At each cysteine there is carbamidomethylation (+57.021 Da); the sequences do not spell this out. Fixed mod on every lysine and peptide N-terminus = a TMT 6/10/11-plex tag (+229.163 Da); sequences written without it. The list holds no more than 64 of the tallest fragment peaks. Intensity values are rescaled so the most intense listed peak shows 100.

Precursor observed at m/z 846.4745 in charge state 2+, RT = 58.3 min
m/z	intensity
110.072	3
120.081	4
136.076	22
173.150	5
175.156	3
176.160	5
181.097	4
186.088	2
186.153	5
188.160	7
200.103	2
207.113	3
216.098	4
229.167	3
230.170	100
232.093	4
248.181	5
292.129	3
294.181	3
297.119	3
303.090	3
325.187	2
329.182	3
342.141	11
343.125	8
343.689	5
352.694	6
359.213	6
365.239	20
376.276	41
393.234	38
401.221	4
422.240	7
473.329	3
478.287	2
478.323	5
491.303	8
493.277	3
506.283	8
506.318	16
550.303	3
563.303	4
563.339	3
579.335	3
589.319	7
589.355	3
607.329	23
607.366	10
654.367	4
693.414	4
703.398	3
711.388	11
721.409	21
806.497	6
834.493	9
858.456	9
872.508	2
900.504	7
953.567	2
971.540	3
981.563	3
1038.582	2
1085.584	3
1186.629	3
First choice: YLTNLFGYDK (near certain)
Mods: only the fixed ones
Calculated monoisotopic mass: 1690.9336 Da
Precursor error: +0.5 ppm
Intensity explained: 66%
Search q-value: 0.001
Species: Plasmodium falciparum
Marked peaks:
376.276 → y1
491.303 → y2
654.367 → y3
711.388 → y4
858.456 → y5
971.540 → y6
1085.584 → y7
1186.629 → y8
393.234 → b1
506.318 → b2
607.366 → b3
721.409 → b4
834.493 → b5
981.563 → b6
1038.582 → b7
589.355 → b3-H2O
703.398 → b4-H2O
365.239 → a1
478.323 → a2
693.414 → a4
806.497 → a5
953.567 → a6
216.098 → int. TN
329.182 → int. LTN
120.081 → imm F
136.076 → imm Y
230.170 → tag ion

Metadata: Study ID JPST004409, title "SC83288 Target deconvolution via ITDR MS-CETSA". The sample comes from Plasmodium falciparum. Sample conditions: run type: fraction series; material: live cells; treatment: SC83288 dose series and vehicle (DMSO); thermal challenge temperature: 37 °C; TMT channels: 10-point SC83288 concentration range and DMSO; fraction: 8. The digesting enzyme was trypsin. The fragmentation method was HCD, and the measurements were made on Q Exactive.